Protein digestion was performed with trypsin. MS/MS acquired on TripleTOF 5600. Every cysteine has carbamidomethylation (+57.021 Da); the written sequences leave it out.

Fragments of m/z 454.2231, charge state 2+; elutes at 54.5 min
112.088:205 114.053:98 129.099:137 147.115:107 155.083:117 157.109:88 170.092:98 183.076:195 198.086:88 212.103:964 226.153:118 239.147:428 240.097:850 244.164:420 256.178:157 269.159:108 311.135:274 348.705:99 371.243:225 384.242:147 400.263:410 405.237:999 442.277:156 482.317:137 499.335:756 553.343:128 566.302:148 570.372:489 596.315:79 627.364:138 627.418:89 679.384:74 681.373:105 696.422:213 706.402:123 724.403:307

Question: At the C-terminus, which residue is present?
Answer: K, that is, lysine.

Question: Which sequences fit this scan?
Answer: (+42.01)-AS(+79.97)GAVRPK [confident, 99%]

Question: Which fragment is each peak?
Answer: y1 147.115, y2 244.164, y3 400.263, y4 499.335, y5 570.372, b1 114.053, y2-H2O 226.153, y4-NH3 482.317, y5-NH3 553.343, y7-H3PO4 696.422, y7-H3PO4²⁺ 348.705, b2-H3PO4 183.076, b3-H3PO4 240.097, b4-H3PO4 311.135, b6-H3PO4 566.302, prec-H3PO4²⁺ 405.237, Imm-R-NH3 112.088

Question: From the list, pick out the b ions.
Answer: b1.

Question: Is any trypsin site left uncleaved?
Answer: Missed sites: 0.